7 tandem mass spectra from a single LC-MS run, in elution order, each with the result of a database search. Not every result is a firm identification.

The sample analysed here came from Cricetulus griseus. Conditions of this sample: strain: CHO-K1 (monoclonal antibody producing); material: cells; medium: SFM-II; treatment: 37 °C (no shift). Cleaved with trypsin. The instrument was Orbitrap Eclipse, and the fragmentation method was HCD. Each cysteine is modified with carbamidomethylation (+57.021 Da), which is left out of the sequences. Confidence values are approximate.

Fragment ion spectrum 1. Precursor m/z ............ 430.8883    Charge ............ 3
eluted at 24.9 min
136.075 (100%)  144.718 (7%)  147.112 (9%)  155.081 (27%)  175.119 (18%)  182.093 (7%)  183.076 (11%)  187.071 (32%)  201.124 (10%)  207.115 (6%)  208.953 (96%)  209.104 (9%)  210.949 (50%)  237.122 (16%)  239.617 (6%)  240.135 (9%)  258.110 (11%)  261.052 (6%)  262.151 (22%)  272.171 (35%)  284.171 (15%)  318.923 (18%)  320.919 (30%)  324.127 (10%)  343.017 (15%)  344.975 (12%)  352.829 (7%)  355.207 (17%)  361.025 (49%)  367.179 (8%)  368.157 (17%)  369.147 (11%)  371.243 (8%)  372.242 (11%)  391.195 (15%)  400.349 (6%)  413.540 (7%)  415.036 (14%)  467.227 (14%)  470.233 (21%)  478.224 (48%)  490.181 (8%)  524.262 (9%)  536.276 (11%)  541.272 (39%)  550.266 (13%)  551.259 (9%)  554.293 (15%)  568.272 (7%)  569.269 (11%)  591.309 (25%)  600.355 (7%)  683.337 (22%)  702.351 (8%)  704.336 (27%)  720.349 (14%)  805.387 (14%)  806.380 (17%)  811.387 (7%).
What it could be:
1. TVNGVWRSESR [0.60]
Ions assigned: 478.224 y4 | 262.151 y2 | 175.119 y1 | 391.195 y3 | 550.266 b10-NH3^2+ | 201.124 b2 | 239.617 y4^2+
Likely interfering peptide: QAGEVTYADAHK, 3+, precursor 430.54. Ions: 147.112 y1 | 284.171 y2 | 355.207 y3 | 470.233 y4 | 541.272 y5 | 704.336 y6 | 805.387 y7

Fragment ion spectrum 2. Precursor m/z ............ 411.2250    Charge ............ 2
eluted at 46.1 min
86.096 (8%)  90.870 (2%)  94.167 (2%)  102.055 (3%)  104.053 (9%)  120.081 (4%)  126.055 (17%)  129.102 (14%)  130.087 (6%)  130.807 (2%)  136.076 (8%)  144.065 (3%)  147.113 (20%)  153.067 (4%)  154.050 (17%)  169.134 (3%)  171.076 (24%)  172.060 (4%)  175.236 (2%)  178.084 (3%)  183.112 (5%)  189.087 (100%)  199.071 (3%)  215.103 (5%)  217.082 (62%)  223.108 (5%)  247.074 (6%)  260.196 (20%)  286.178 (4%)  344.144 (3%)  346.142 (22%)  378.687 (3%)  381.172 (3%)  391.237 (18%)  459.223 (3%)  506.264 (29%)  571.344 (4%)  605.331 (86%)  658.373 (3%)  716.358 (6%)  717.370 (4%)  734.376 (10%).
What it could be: no confident match

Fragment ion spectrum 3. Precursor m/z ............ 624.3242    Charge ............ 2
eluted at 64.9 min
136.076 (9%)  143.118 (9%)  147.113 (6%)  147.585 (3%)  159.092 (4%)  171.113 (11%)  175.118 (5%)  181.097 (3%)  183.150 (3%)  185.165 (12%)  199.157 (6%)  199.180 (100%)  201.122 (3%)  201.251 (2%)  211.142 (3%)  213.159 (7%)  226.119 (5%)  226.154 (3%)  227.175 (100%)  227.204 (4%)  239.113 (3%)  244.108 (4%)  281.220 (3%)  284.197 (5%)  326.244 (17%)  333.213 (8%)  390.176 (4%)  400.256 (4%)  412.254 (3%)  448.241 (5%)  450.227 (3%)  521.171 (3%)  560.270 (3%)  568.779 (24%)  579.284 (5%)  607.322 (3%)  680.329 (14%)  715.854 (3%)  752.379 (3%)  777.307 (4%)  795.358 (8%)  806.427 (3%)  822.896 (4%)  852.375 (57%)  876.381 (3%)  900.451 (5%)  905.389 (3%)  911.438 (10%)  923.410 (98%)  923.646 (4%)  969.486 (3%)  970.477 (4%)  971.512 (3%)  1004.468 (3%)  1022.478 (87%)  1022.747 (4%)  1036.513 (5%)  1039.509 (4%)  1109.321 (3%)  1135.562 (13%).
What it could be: no reliable match

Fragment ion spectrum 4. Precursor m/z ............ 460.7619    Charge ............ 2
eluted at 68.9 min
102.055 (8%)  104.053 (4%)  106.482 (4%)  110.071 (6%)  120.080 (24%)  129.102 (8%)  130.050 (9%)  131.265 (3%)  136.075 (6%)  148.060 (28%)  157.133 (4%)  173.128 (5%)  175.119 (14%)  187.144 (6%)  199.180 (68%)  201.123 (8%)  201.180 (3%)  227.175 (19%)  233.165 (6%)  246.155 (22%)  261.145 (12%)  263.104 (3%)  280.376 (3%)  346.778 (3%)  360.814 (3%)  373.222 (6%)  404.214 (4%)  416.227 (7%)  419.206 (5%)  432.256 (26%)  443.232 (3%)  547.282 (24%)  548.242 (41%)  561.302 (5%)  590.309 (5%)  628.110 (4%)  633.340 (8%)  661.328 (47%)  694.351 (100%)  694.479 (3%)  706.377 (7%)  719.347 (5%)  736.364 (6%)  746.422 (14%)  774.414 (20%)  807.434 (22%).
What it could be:
1. ILFDSAVR [0.90]
Share of listed intensity explained: 47%
Cleavages seen: 5 of 7
Ions assigned: 694.351 y6 | 199.180 a2 | 432.256 y4 | 120.080 imm F | 547.282 y5 | 807.434 y7 | 227.175 b2 | 175.119 y1 | 263.104 int(FD)

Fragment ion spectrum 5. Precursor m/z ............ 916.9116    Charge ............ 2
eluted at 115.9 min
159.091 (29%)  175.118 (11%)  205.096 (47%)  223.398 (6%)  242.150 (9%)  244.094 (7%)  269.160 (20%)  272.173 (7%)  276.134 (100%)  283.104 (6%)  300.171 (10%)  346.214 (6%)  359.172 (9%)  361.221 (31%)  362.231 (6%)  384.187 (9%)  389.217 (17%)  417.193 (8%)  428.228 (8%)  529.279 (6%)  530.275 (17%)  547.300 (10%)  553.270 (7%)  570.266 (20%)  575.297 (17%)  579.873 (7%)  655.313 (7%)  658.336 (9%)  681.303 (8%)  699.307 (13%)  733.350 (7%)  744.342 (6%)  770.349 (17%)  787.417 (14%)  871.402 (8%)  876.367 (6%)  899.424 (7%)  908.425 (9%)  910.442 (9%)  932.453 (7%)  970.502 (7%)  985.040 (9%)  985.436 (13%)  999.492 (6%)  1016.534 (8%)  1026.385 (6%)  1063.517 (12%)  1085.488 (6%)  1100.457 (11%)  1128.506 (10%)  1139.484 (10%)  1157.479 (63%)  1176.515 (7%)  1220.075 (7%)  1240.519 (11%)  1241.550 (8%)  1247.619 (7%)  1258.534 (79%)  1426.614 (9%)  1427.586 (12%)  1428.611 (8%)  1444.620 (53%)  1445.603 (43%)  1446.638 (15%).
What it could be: no confident match

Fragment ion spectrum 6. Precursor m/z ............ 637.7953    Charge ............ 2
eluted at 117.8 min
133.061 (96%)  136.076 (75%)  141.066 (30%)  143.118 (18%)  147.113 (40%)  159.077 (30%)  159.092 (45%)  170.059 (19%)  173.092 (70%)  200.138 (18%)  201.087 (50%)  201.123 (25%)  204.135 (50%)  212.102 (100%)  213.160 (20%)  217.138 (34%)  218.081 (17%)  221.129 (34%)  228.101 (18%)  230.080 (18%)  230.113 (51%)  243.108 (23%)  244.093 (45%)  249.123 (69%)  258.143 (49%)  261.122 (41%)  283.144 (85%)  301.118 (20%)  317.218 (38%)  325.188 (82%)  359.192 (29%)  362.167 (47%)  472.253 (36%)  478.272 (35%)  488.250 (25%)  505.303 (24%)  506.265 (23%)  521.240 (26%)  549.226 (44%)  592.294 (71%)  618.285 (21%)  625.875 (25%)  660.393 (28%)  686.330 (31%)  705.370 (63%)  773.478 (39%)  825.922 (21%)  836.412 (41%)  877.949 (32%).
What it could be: none found

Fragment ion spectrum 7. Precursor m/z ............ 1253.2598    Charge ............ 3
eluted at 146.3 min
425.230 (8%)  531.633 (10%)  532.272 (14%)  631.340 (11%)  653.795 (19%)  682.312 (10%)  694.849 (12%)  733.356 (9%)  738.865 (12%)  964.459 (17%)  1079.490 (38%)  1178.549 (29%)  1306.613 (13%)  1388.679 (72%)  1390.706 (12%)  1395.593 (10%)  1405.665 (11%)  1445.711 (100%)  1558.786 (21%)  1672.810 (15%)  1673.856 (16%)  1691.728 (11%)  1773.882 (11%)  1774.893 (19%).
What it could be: none found